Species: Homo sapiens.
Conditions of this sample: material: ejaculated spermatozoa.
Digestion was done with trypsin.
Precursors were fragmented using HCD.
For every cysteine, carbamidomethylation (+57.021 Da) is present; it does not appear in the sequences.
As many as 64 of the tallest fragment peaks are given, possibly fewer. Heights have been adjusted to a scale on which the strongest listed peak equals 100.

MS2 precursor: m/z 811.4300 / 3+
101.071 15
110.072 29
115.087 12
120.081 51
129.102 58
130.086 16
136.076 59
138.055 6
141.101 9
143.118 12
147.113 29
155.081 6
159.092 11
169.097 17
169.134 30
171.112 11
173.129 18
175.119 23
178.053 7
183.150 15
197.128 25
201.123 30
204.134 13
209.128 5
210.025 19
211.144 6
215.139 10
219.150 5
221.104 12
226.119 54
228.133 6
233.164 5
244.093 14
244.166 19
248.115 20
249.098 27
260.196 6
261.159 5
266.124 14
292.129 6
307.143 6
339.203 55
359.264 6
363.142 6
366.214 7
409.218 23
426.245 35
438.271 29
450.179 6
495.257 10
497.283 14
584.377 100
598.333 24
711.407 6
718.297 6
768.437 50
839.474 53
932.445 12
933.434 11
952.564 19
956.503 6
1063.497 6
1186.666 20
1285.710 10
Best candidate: QHNSGPN[+0.9840]SKPVVSFIAGLTAPPGR (confidence 40%) or QHNSGPNSKPVVSFIAGLTAPPGR isolated at M+1 (confidence 30%) or QHN[+0.9840]SGPNSKPVVSFIAGLTAPPGR (confidence 20%)
From protein: Succinate--CoA ligase [ADP/GDP-forming] subunit alpha, mitochondrial (SUCLG1, P53597); Protein positions: 272-295
Fragment ions for the leading candidate: 175.12 is y1, 426.25 is y4, 497.28 is y5, 598.33 is y6, 711.41 is y7, 768.44 is y8, 839.47 is y9, 952.56 is y10, 1186.67 is y12, 1285.71 is y13, 266.12 is b2, 409.22 is y4-NH3, 248.12 is b2-H2O, 249.10 is b2-NH3, 363.14 is b3-NH3, 450.18 is b4-NH3, 718.30 is b7-H2O, 933.43 is b9-H2O, 101.07 is a1, 110.07 is imm H, 120.08 is imm F